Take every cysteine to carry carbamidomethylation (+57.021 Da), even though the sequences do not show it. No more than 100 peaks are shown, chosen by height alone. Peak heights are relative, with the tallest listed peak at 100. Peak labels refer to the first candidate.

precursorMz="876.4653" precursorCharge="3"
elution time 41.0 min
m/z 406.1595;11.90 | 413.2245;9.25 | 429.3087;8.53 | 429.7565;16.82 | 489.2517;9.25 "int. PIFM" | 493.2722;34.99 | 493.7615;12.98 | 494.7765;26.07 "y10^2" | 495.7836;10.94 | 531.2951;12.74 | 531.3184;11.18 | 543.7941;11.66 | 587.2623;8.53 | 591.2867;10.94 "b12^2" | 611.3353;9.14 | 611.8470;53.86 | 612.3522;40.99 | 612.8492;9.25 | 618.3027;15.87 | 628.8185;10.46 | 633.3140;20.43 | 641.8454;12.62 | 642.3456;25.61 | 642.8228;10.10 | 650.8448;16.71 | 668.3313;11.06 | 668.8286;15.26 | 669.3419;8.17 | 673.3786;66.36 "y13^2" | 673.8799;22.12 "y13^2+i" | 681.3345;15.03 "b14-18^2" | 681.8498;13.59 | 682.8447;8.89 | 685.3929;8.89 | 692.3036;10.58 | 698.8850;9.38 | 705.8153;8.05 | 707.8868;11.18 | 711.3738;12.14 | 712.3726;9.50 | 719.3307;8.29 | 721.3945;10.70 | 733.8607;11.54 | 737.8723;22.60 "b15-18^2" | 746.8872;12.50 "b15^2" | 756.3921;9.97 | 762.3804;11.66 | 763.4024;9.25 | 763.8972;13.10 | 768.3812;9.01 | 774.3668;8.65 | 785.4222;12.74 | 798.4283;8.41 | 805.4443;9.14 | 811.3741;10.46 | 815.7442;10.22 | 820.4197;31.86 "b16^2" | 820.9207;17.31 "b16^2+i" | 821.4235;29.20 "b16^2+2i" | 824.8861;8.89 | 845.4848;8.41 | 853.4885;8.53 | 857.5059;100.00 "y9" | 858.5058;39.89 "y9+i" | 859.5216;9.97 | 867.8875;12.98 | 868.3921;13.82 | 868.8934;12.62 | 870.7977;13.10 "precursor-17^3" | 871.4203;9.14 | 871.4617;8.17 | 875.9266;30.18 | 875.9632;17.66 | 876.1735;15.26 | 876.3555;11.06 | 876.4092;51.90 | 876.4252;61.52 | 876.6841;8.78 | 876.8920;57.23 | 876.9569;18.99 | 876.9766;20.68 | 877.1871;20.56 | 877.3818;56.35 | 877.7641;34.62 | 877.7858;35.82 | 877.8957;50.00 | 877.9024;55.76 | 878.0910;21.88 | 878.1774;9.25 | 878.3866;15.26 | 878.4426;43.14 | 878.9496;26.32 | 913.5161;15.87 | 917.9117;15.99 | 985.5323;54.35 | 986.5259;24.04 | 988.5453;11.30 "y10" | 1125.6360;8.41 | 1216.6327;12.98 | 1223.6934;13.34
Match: AGSITTDHGVIETPIFMPVGTVASVK (90%)
Formula: C117H191N29O37S; Matched intensity: 22%; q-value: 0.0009

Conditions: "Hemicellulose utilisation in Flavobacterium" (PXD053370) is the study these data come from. The specimen is from Flavobacterium sp. F52. Conditions of this sample: material: whole cells; medium: minimal A medium with glucose. Proteolysis was carried out with trypsin. The data come from Orbitrap Fusion.